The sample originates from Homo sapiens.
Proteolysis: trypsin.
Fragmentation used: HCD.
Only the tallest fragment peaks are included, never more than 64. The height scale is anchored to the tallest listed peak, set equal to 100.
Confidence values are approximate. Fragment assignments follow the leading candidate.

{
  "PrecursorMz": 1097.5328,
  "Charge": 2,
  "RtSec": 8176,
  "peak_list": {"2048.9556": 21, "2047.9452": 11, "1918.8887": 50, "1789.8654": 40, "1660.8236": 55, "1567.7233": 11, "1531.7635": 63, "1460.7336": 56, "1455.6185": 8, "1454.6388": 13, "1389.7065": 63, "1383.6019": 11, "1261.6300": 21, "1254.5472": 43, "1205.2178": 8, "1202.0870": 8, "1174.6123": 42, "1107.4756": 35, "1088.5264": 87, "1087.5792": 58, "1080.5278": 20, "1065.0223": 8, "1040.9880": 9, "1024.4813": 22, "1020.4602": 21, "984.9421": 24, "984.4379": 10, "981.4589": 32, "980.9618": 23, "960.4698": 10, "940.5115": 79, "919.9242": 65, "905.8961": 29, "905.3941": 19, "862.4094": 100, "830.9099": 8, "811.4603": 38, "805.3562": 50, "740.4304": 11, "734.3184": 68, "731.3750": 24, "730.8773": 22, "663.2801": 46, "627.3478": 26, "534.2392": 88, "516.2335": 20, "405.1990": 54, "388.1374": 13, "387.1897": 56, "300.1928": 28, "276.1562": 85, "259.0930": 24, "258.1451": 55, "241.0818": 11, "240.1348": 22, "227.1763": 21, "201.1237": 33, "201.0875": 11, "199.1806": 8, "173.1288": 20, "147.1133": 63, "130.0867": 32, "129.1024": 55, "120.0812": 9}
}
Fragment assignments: y1 +K = 147.1133 | y2 +E = 276.1562 | y3 +E = 405.1990 | y4 +E = 534.2392 | y5 +E = 663.2801 | y6 +A = 734.3184 | y7 +A = 805.3562 | y9 +SQ = 1020.4602 | y10 +S = 1107.4756 | y11 +F = 1254.5472 | y12 +E = 1383.6019 | y13 +A = 1454.6388 | y14 +L = 1567.7233 | y15++ +R = 862.4094 | y16++ +D = 919.9242 | y17++ +E = 984.4379 | y18++ +L = 1040.9880 | b2 +LL = 227.1763 | b5 +EDR = 627.3478 | b6 +L = 740.4304 | b7 +A = 811.4603 | b8 +E = 940.5115 | b9 +F = 1087.5792 | b10 +S = 1174.6123 | b11 +S = 1261.6300 | b12 +Q = 1389.7065 | b13 +A = 1460.7336 | b13++ = 730.8773 | b14 +A = 1531.7635 | b15 +E = 1660.8236 | b15++ = 830.9099 | b16 +E = 1789.8654 | b17 +E = 1918.8887 | b18 +E = 2047.9452 | b18++ = 1024.4813 | y1-H2O = 129.1024 | y1-NH3 = 130.0867 | y2-H2O = 258.1451 | y3-H2O = 387.1897 | y4-H2O = 516.2335 | a2 = 199.1806 | precursor-H2O++ = 1088.5264 | AE internal = 201.0875 | EE-H2O internal = 241.0818 | EE internal = 259.0930 | EEE internal = 388.1374 | imm. F = 120.0812 | b13++ isotope = 731.3750 | b18 isotope = 2048.9556
Possible identities:
1. LLEDRLAEFSSQAAEEEEK, 0.99
PTMs: none; Molecular formula: C93H148N24O37; Source protein: Myosin-14 (MYH14, Q7Z406); Protein positions: 1020-1038; Taxon: Homo sapiens; Observed mass: 2193.051 Da; Order not shown by the fragments: none